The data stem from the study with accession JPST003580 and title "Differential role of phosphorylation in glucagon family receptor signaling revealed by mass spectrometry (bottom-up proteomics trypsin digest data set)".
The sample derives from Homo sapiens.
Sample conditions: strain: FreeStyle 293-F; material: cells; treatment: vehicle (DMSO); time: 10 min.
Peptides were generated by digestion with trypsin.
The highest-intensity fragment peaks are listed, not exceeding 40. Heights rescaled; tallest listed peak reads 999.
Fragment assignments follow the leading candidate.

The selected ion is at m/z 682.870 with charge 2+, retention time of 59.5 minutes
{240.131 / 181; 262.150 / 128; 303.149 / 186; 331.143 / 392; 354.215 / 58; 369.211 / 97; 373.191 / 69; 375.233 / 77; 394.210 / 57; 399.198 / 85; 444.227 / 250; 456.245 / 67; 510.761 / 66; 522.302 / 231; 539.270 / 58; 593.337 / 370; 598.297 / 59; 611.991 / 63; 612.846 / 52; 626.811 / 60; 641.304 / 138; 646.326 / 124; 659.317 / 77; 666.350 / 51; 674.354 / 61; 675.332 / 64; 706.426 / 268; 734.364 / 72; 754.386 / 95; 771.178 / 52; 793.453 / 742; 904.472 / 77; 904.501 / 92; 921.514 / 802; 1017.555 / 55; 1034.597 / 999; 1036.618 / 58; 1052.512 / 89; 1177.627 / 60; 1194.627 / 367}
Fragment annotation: y2+ (262.15) | a2+ (303.15) | b2+ (331.14) | y3+ (375.23) | b3+ (444.23) | y4+ (522.30) | y5+ (593.34) | b5-H2O+ (641.30) | b5+ (659.32) | precursor-NH3++ (674.35) | y6+ (706.43) | b6-H2O+ (754.39) | y7+ (793.45) | y8+ (921.51) | y9+ (1034.60) | y10+ (1194.63)
Proposed sequence: (+57.02)-LC(+57.02)LQSIAFISR [90%]
Mods: carbamidomethylation on the N-terminus and carbamidomethylation on C2 | Calculated mass: 1363.7282 Da | Measured neutral mass: 1363.725 Da | Stretches of unproven order: S10-R11